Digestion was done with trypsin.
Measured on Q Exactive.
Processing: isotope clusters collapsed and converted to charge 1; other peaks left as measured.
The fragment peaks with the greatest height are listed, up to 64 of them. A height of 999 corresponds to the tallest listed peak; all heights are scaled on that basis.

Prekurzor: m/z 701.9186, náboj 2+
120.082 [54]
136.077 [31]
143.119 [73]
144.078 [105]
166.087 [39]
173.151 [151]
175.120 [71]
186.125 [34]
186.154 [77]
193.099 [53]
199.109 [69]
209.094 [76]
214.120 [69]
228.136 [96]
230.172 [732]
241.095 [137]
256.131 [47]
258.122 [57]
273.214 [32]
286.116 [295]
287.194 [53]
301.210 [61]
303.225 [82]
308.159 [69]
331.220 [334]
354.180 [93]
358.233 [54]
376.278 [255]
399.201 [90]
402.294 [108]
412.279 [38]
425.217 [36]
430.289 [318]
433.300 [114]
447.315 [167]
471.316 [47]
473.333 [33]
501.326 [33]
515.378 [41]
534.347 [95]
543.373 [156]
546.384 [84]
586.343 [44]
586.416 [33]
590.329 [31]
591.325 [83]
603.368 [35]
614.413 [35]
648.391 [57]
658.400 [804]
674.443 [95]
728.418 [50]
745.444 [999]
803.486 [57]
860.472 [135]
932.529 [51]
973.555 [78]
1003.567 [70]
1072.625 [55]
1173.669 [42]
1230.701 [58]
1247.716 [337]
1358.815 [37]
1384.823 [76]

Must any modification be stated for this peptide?
Yes. The peptide carries the following: a TMT 6/10/11-plex tag on the N-terminus and a TMT 6/10/11-plex tag on K9.

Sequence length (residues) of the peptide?
9 residues in total.

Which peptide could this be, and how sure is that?
[TMT6plex]-TVIDPNTGK[TMT6plex], 99%

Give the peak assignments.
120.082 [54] ?
136.077 [31] ?
143.119 [73] ?
144.078 [105] ?
166.087 [39] ?
173.151 [151] ?
175.120 [71] ?
186.125 [34] ?
186.154 [77] ?
193.099 [53] ?
199.109 [69] ?
209.094 [76] ?
214.120 [69] ?
228.136 [96] ?
230.172 [732] cleaved tag
241.095 [137] ?
256.131 [47] ?
258.122 [57] ?
273.214 [32] ?
286.116 [295] ?
287.194 [53] ?
301.210 [61] ?
303.225 [82] a1+
308.159 [69] ?
331.220 [334] b1+
354.180 [93] ?
358.233 [54] ?
376.278 [255] y1+
399.201 [90] ?
402.294 [108] a2+
412.279 [38] b2-H2O+
425.217 [36] ?
430.289 [318] b2+
433.300 [114] y2+
447.315 [167] ?
471.316 [47] ?
473.333 [33] ?
501.326 [33] ?
515.378 [41] a3+
534.347 [95] y3+
543.373 [156] b3+
546.384 [84] ?
586.343 [44] ?
586.416 [33] ?
590.329 [31] ?
591.325 [83] ?
603.368 [35] ?
614.413 [35] ?
648.391 [57] y4+
658.400 [804] b4+
674.443 [95] ?
728.418 [50] y5-NH3+
745.444 [999] y5+
803.486 [57] ?
860.472 [135] y6+
932.529 [51] ?
973.555 [78] y7+
1003.567 [70] ?
1072.625 [55] y8+
1173.669 [42] ?
1230.701 [58] ?
1247.716 [337] ?
1358.815 [37] ?
1384.823 [76] ?